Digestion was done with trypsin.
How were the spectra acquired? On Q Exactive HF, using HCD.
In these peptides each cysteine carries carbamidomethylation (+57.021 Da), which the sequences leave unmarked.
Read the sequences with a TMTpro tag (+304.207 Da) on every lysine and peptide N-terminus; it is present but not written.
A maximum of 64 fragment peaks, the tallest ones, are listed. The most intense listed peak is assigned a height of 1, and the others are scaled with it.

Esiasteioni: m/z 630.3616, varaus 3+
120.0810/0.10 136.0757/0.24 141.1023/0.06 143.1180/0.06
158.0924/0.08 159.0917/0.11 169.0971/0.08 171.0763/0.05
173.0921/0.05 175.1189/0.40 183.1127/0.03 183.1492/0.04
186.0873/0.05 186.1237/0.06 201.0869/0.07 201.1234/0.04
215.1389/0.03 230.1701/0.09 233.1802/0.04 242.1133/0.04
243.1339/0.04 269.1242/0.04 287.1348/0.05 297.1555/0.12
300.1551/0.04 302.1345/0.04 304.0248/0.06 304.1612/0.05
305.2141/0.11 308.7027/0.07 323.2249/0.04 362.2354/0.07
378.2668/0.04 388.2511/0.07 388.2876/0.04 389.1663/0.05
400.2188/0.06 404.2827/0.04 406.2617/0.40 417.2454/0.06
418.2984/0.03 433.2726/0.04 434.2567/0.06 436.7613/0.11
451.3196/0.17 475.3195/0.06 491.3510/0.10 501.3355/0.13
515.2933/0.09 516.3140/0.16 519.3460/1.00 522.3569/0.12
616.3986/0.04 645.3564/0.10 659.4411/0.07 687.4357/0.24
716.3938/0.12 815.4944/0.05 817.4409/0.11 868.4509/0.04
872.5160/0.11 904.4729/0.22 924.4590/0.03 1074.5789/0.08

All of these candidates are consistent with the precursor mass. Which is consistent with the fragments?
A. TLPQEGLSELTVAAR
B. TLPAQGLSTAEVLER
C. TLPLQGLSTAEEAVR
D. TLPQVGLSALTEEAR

B. Matching b and y ions: 4 for A, 15 for B, 4 for C and 4 for D.

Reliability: high, 99%
Marked peaks:
519.3460 b2
406.2617 b1
175.1189 y1
687.4357 b4
904.4729 y8
516.3140 y4
501.3355 b2-H2O
716.3938 y6
297.1555 internal PAQ
305.2141 whole tag
817.4409 y7
872.5160 b6
491.3510 a2
645.3564 y5
1074.5789 y10
158.0924 y1-NH3
169.0971 internal PA
659.4411 a4
201.0869 internal AE
141.1023 internal PA-CO
417.2454 y3
400.2188 y3-NH3
304.1612 y2
173.0921 internal TA
389.1663 internal STAE
186.0873 internal QG
815.4944 b5
287.1348 y2-NH3
300.1551 internal AEV
201.1234 internal LS
243.1339 internal LE
302.1345 internal TAE
616.3986 b3
378.2668 a1
183.1127 internal LS-H2O
215.1389 internal LE-CO